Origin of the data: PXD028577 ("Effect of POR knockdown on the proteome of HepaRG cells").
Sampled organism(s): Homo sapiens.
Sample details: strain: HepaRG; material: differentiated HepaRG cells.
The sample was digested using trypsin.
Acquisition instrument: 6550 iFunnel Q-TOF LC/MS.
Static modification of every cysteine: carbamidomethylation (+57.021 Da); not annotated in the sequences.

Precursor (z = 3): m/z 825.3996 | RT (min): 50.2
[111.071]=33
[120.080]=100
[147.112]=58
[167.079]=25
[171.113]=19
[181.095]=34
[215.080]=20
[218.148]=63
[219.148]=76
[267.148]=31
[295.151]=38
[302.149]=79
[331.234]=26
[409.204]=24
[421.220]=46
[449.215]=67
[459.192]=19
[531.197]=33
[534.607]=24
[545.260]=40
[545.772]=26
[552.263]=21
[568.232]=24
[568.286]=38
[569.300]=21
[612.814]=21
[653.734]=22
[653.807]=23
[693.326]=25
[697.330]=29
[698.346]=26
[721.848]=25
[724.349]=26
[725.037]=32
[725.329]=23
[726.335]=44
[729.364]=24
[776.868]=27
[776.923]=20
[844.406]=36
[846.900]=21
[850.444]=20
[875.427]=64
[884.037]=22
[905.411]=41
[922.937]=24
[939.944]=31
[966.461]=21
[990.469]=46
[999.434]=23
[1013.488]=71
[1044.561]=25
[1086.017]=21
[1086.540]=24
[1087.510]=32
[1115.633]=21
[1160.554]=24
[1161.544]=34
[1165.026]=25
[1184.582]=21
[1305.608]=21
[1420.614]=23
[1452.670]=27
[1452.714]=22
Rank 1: PGFFFEPTVFTDVEDHMFIAK [0.99]
Modifications: none
Precursor mass error: +4.3 ppm
Cleavages seen: 11 of 20
Protein match: Cytosolic 10-formyltetrahydrofolate dehydrogenase (ALDH1L1, O75891)
Measured neutral mass: 2473.177 Da
Order taken from the database: P1-G2, P7-V9, T11-V13, E14-F18
Peak labels:
m/z 120.080: imm F
m/z 147.112: y1
m/z 218.148: y2
m/z 302.149: b3
m/z 331.234: y3
m/z 421.220: a4
m/z 449.215: b4
m/z 531.197: DHMF internal
m/z 697.330: a6
m/z 725.329: b6
m/z 729.364: y6-NH3
m/z 844.406: y7-NH3
m/z 875.427: y15^2
m/z 905.411: b8-H2O
m/z 939.944: y16^2
m/z 990.469: y8
m/z 1013.488: y17^2
m/z 1160.554: y19^2
m/z 1305.608: y11
m/z 1452.670: y12